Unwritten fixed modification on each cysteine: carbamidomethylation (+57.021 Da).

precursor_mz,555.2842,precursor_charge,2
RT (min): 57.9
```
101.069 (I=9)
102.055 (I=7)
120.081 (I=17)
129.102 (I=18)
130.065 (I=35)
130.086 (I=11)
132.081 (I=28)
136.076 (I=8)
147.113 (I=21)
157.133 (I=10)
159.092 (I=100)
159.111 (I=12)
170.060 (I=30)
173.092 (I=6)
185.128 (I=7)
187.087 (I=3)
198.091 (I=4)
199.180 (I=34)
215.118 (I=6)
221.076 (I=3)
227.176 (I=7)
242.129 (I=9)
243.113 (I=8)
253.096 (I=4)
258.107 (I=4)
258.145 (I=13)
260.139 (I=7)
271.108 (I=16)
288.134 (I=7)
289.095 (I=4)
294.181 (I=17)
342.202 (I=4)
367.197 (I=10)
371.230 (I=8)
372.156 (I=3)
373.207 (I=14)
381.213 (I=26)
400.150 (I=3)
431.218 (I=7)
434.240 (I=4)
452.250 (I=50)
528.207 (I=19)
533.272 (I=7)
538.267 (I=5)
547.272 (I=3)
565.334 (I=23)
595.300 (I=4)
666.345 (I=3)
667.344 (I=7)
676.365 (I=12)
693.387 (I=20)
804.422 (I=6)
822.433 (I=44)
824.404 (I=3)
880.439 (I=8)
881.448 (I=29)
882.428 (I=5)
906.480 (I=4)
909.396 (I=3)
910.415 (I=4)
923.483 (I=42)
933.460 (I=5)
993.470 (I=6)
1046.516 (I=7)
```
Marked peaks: 147.113 -> y1 | 294.181 -> y2 | 381.213 -> y3 | 452.250 -> y4 | 565.334 -> y5 | 693.387 -> y6 | 822.433 -> y7 | 923.483 -> y8 | 288.134 -> b2 | 129.102 -> y1-H2O | 130.086 -> y1-NH3 | 434.240 -> y4-H2O | 676.365 -> y6-NH3 | 804.422 -> y7-H2O | 528.207 -> b4-NH3 | 260.139 -> a2 | 157.133 -> int(IA-CO) | 185.128 -> int(IA) | 258.107 -> int(EQ) | 102.055 -> immonium E | 120.081 -> immonium F | 159.092 -> immonium W
Candidate: WTEQIASFK
Match probability: 99%
PTMs: none; Chemical formula: C52H76N12O15; Calculated mass: 1108.5553 Da; Bonds covered: 8 of 8; From protein: Male fertility factor kl3 (kl-3, A8Y5B7); Protein positions: 3466-3474; Measured neutral mass: 1108.554 Da

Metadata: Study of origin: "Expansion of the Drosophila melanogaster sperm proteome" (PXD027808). organism=Drosophila melanogaster. The sample: strain: w1118; material: sperm from seminal vesicles; time: 7 days old; medium: cornmeal medium. Cleavage enzyme: trypsin. Which instrument? Q Exactive.